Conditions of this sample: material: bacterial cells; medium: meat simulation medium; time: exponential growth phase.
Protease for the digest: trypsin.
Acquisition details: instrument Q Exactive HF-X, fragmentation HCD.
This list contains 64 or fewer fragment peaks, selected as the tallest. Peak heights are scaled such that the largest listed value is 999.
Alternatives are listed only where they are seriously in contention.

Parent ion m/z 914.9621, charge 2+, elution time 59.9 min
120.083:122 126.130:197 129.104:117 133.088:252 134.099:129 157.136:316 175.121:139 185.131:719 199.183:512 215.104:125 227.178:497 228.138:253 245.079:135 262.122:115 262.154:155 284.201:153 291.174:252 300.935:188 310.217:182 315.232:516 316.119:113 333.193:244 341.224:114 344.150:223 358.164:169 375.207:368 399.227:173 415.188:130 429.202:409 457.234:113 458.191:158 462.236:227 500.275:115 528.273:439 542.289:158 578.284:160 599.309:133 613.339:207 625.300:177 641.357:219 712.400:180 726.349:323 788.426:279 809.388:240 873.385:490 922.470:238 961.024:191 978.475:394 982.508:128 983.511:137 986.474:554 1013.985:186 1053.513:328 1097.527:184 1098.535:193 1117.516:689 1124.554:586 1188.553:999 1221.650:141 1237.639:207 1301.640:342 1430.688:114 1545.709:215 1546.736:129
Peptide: ALVDEIAMLM(ox)TYEASR [0.90]
Modified residues: oxidation on M10 | Monoisotopic mass: 1827.8747 Da | Error: +19.1 ppm | Explained intensity: 59% | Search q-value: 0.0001
Identified fragments: {"a2+": 157.136, "y1+": 175.121, "b2+": 185.131, "internal-VD": 215.104, "internal-DE": 245.079, "y2+": 262.154, "b3+": 284.201, "y3+": 333.193, "internal-VDE": 344.150, "internal-DEI": 358.164, "b4+": 399.227, "internal-DEIA": 429.202, "internal-LVDE": 457.234, "y4+": 462.236, "a5+": 500.275, "b5+": 528.273, "y5+": 625.300, "b6+": 641.357, "b7+": 712.400, "y6+": 726.349, "y7-CH4SO+": 809.388, "y7+": 873.385, "y8-CH4SO+": 922.470, "y8+": 986.474, "y9-CH4SO+": 1053.513, "y9+": 1117.516, "y10-CH4SO+": 1124.554, "y10+": 1188.553, "y11-CH4SO+": 1237.639, "y11+": 1301.640, "y12+": 1430.688, "y13+": 1545.709}